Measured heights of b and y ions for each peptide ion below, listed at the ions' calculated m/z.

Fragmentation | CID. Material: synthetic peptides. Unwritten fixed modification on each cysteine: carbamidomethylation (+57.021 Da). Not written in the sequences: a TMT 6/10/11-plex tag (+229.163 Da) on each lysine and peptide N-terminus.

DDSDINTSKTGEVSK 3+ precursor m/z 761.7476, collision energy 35
<pre>
	345.197|20 = b(1)
	376.276|15 = y(1)
	460.224|55 = b(2)
	463.308|25 = y(2)
	547.256|6 = b(3)
	562.376|36 = y(3)
	603.877|22 = y(7)^2+
	647.393|22 = y(8)^2+
	662.283|94 = b(4)
	691.419|7 = y(4)
	697.916|31 = y(9)^2+
	717.877|41 = b(9)^2+
	748.440|23 = y(5)
	754.938|15 = y(10)^2+
	768.401|6 = b(10)^2+
	775.367|6 = b(5)
	796.912|15 = b(11)^2+
	811.480|100 = y(11)^2+
	849.488|29 = y(6)
	861.433|66 = b(12)^2+
	868.993|9 = y(12)^2+
	889.410|11 = b(6)
	910.968|24 = b(13)^2+
	912.509|60 = y(13)^2+
	954.484|20 = b(14)^2+
	970.023|23 = y(14)^2+
	990.458|7 = b(7)
	1077.490|3 = b(8)
	1206.746|3 = y(7)
	1293.778|3 = y(8)
</pre>

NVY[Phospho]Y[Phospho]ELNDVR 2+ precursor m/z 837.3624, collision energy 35
<pre>
	274.187|70 = y(2)
	344.213|12 = b(1)
	373.196|2 = y(6)^2+
	389.214|9 = y(3)
	443.282|14 = b(2)
	503.257|10 = y(4)
	616.341|16 = y(5)
	665.759|3 = y(9)^2+
	686.311|9 = b(3)
	745.384|4 = y(6)
	929.341|7 = b(4)
	988.414|6 = y(7)
	1058.383|27 = b(5)
	1171.468|19 = b(6)
	1231.443|16 = y(8)
	1285.510|17 = b(7)
	1330.512|14 = y(9)
	1400.537|100 = b(8)
	1499.606|21 = b(9)
</pre>

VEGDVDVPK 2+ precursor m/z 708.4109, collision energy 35
<pre>
	329.239|8 = b(1)
	376.276|22 = y(1)
	458.281|13 = b(2)
	473.328|54 = y(2)
	515.303|2 = b(3)
	572.397|62 = y(3)
	630.330|42 = b(4)
	687.424|6 = y(4)
	729.398|6 = b(5)
	786.492|22 = y(5)
	844.425|100 = b(6)
	901.519|2 = y(6)
	943.493|33 = b(7)
	958.541|12 = y(7)
	1040.546|1 = b(8)
	1087.583|10 = y(8)
</pre>

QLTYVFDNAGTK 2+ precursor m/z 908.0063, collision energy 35
<pre>
	358.229|26 = b(1)
	376.276|11 = y(1)
	471.313|22 = b(2)
	477.323|7 = y(2)
	534.345|19 = y(3)
	572.361|30 = b(3)
	605.382|15 = y(4)
	622.330|1 = y(9)^2+
	719.425|100 = y(5)
	735.424|37 = b(4)
	834.452|80 = y(6)
	981.561|69 = b(6)
	1080.589|33 = y(8)
	1096.588|75 = b(7)
	1210.631|9 = b(8)
	1243.652|30 = y(9)
	1281.668|12 = b(9)
	1338.689|5 = b(10)
	1344.700|26 = y(10)
	1439.737|7 = b(11)
	1457.784|22 = y(11)
</pre>

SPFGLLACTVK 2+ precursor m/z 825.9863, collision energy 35
<pre>
	317.202|28 = b(1)
	376.276|38 = y(1)
	475.344|15 = y(2)
	561.323|12 = b(3)
	576.392|22 = y(3)
	618.345|28 = b(4)
	619.362|2 = y(9)^2+
	667.889|19 = y(10)^2+
	731.429|55 = b(5)
	736.422|54 = y(4)
	807.460|77 = y(5)
	844.513|37 = b(6)
	915.550|34 = b(7)
	920.544|65 = y(6)
	1033.628|15 = y(7)
	1075.581|13 = b(8)
	1090.649|28 = y(8)
	1176.628|14 = b(9)
	1237.718|8 = y(9)
	1275.697|17 = b(10)
	1334.770|100 = y(10)
</pre>

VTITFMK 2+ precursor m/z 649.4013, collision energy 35
<pre>
	329.239|42 = b(1)
	376.276|36 = y(1)
	378.220|1 = y(4)^2+
	430.286|38 = b(2)
	507.316|34 = y(2)
	543.370|37 = b(3)
	654.385|18 = y(3)
	755.432|80 = y(4)
	791.486|19 = b(5)
	868.516|32 = y(5)
	922.527|20 = b(6)
	969.564|100 = y(6)
</pre>

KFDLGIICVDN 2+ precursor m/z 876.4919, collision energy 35
<pre>
	507.187|3 = y(4)
	510.318|13 = b(5)^2+
	566.860|19 = b(6)^2+
	587.428|4 = b(1)
	620.271|2 = y(5)
	623.402|25 = b(7)^2+
	703.418|24 = b(8)^2+
	734.497|2 = b(2)
	752.952|17 = b(9)^2+
	810.465|100 = b(10)^2+
	849.523|28 = b(3)
	903.460|5 = y(8)
	962.608|5 = b(4)
	1019.629|5 = b(5)
	1132.713|17 = b(6)
	1245.797|18 = b(7)
</pre>

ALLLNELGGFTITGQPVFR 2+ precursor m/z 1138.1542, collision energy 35
<pre>
	414.291|30 = b(2)
	518.309|27 = y(4)
	527.375|47 = b(3)
	640.460|33 = b(4)
	646.367|4 = y(5)
	703.389|19 = y(6)
	754.502|26 = b(5)
	804.436|39 = y(7)
	883.545|62 = b(6)
	917.520|16 = y(8)
	996.629|50 = b(7)
	1018.568|33 = y(9)
	1053.651|24 = b(8)
	1110.672|17 = b(9)
	1165.636|14 = y(10)
	1222.658|35 = y(11)
	1257.740|23 = b(10)
	1279.679|100 = y(12)
	1358.788|14 = b(11)
	1392.763|69 = y(13)
	1471.872|11 = b(12)
	1521.806|29 = y(14)
	1572.920|12 = b(13)
	1629.941|4 = b(14)
	1635.849|65 = y(15)
	1748.933|55 = y(16)
	1758.000|34 = b(15)
	1862.017|25 = y(17)
	1954.121|3 = b(17)
	1975.101|16 = y(18)
</pre>